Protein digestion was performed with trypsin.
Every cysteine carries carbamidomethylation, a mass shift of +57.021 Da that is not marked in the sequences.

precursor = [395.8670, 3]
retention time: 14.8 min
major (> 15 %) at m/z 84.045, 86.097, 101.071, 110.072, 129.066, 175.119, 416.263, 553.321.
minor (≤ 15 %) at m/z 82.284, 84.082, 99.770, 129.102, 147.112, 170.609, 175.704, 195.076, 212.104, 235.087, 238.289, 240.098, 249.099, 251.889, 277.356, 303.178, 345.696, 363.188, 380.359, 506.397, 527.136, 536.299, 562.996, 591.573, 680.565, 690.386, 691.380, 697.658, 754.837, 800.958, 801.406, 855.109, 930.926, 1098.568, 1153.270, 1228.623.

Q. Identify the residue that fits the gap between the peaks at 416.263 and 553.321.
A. The difference is 137.058, which corresponds to histidine (H), residue mass 137.059.

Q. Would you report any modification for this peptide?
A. Yes, it carries cyclisation to pyroglutamate on the N-terminus.

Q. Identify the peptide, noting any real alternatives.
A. (-17.03)-QQQQHHIQR
How sure: confident, 99%

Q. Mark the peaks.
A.
  84.05 a1
  553.32 y4
  110.07 H immonium
  416.26 y3
  175.12 y1
  86.10 L/I immonium
  101.07 Q immonium
  240.10 b2
  303.18 y2
  690.39 y5
  801.41 y6-17
  536.30 y4-17
  212.10 a2
  345.70 y5^2